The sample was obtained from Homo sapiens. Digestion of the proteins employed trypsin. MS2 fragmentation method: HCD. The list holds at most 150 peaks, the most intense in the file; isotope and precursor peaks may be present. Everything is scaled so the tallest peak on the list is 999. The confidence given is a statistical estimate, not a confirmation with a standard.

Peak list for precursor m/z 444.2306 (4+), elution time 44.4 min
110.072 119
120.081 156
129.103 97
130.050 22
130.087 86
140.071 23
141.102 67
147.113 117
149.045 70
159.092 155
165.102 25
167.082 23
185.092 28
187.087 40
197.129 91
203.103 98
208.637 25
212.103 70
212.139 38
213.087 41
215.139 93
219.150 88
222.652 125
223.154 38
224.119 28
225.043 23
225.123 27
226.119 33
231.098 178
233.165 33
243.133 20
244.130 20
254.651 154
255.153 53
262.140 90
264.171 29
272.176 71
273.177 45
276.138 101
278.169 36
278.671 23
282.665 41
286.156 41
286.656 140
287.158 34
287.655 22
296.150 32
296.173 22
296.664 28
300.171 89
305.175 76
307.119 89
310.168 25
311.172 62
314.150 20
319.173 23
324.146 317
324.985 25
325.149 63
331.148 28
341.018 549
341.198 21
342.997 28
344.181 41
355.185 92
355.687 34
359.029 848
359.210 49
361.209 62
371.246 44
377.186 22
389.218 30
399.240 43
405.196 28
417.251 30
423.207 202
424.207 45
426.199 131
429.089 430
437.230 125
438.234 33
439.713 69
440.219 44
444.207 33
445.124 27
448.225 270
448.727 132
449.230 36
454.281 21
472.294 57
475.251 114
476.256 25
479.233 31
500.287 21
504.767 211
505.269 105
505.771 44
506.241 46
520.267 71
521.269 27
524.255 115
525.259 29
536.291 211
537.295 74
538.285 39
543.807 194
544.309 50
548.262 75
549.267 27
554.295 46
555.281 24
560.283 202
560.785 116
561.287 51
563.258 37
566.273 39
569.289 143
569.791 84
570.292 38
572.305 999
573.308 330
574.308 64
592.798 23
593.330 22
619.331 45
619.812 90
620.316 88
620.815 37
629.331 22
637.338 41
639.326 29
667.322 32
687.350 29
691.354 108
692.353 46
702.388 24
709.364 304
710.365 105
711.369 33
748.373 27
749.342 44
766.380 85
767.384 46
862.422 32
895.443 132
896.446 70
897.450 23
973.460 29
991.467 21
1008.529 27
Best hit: M(+15.99)KFITEIWHPNVDK
How sure: 99%
Close rivals: none
Chemical formula: C82H124N20O22S | Monoisotopic mass: 1772.8920 Da | Intensity explained: 64% | From protein: Ubiquitin-conjugating enzyme E2 G1 (UBE2G1, P62253) | Location: 72-85 | Order not shown by the fragments: M1-K2
Fragment matches: 147.11 (y1 +K), 262.14 (y2 +D), 361.21 (y3 +V), 475.25 (y4 +N), 572.31 (y5 +P), 286.66 (y5++), 709.36 (y6 +H), 355.19 (y6++), 895.44 (y7 +W), 448.23 (y7++), 1008.53 (y8 +I), 504.77 (y8++), 569.29 (y9++ +E), 619.81 (y10++ +T), 276.14 (b2 +M(+15.99)K), 423.21 (b3 +F), 536.29 (b4 +I), 637.34 (b5 +T), 319.17 (b5++), 766.38 (b6 +E), 129.10 (y1-H2O), 130.09 (y1-NH3), 244.13 (y2-H2O), 344.18 (y3-NH3), 554.30 (y5-H2O), 555.28 (y5-NH3), 691.35 (y6-H2O), 439.71 (y7-NH3++), 560.28 (y9-H2O++), 212.14 (b2-CH4SO), 359.21 (b3-CH4SO), 405.20 (b3-H2O), 203.10 (b3-H2O++), 472.29 (b4-CH4SO), 619.33 (b5-H2O), 310.17 (b5-H2O++), 702.39 (b6-CH4SO), 748.37 (b6-H2O), 592.80 (b9-H2O++), 197.13 (internal-IT-H2O), 212.10 (internal-PN), 213.09 (internal-TE-H2O), 215.14 (internal-IT), 225.12 (internal-EI-H2O), 231.10 (internal-TE), 243.13 (internal-EI), 272.18 (internal-IW-CO), 296.15 (internal-WH-CO), 300.17 (internal-IW), 311.17 (internal-PNV), 324.15 (internal-WH), 426.20 (internal-PNVD), 437.23 (internal-IWH), 566.27 (internal-EIWH), 110.07 (imm. H), 120.08 (imm. F), 159.09 (imm. W), 287.16 (y5++ M+1), 325.15 (internal-WH M+1), 355.69 (y6++ M+1), 424.21 (b3 M+1), 438.23 (internal-IWH M+1), 440.22 (y7-NH3++ M+1), 448.73 (y7++ M+1), 449.23 (y7++ M+2), 476.26 (y4 M+1), 505.27 (y8++ M+1), 505.77 (y8++ M+2), 537.30 (b4 M+1), 560.79 (y9-H2O++ M+1), 561.29 (y9-H2O++ M+2), 569.79 (y9++ M+1), 570.29 (y9++ M+2), 573.31 (y5 M+1), 574.31 (y5 M+2), 620.32 (y10++ M+1), 620.82 (y10++ M+2), 692.35 (y6-H2O M+1), 710.37 (y6 M+1), 711.37 (y6 M+2), 767.38 (b6 M+1), 896.45 (y7 M+1), 897.45 (y7 M+2)